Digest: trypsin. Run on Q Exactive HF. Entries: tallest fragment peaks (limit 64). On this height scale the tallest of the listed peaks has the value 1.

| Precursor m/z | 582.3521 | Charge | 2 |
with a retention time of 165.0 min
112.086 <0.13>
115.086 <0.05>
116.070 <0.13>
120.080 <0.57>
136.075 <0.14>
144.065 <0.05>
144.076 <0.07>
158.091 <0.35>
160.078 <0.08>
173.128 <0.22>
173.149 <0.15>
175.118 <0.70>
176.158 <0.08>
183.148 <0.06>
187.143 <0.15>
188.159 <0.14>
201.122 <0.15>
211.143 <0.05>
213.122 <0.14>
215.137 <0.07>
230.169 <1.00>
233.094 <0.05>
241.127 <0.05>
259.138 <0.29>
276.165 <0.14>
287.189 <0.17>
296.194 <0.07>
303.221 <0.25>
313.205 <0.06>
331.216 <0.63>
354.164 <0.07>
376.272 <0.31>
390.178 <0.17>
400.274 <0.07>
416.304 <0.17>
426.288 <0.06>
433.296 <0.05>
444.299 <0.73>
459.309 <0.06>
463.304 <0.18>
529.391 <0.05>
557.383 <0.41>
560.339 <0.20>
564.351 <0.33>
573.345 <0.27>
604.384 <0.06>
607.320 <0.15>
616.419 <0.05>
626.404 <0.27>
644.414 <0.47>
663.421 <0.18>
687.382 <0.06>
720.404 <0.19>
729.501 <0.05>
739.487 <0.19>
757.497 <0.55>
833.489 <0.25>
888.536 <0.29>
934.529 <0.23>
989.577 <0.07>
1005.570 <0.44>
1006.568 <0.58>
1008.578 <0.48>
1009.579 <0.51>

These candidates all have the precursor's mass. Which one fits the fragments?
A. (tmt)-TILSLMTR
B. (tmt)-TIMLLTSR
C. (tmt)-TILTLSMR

A
b and y ions with a match: 12 for A, 6 for B and 8 for C.

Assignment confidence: high
Marked peaks:
112.086,imm. R-NH3
158.091,y1-NH3
173.128,internal LS-CO
175.118,y1
201.122,internal LS
230.169,intact tag
233.094,internal MT
259.138,y2-NH3
276.165,y2
303.221,a1
331.216,b1
390.178,y3-NH3
416.304,a2
426.288,b2-H2O
444.299,b2
529.391,a3
557.383,b3
573.345,precursor-H2O^2+
607.320,y5
616.419,a4
626.404,b4-H2O
644.414,b4
720.404,y6
729.501,a5
739.487,b5-H2O
757.497,b5
833.489,y7
888.536,b6
989.577,b7